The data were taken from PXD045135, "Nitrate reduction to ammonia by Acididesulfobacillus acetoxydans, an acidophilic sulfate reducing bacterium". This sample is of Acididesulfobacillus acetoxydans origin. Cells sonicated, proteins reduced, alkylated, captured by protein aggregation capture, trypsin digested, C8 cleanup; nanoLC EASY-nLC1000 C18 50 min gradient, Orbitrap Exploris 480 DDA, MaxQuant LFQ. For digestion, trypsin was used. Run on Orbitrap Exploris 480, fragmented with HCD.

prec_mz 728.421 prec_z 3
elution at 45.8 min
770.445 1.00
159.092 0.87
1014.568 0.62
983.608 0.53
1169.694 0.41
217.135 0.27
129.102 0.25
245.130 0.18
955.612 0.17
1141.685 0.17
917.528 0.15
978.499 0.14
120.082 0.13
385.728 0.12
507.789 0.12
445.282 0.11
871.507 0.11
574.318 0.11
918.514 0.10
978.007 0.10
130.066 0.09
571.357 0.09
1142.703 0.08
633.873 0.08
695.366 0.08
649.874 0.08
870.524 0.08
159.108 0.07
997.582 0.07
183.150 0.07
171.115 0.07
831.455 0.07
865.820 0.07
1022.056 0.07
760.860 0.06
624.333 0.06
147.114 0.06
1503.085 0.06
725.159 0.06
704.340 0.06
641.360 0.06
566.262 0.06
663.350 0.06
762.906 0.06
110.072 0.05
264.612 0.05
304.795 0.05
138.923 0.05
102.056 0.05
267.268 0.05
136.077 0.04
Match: VGLFRPISLWPFPVEGLQK, 0.90
Intensity explained: 68% | Cleavages seen: 8 of 18 | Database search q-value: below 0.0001 | Protein: Ketoisovalerate oxidoreductase subunit VorB (DEACI_0621, A0A8S0Y1U5) | Protein positions: 274-292 | Organism: Acididesulfobacillus acetoxydans | Order not fixed by the main ion series: V1-S8, P13-V14, G16-Q18
Annotated peaks: 102.056 immonium E; 120.082 immonium F; 129.102 a2; 147.114 y1; 159.092 immonium W; 171.115 int. GL; 217.135 int. PF-CO; 245.130 int. PF; 385.728 y7++; 445.282 y4; 507.789 y9++; 574.318 y5; 633.873 b11++; 770.445 y7; 870.524 b8; 955.612 a9; 983.608 b9; 1014.568 y9; 1169.694 b10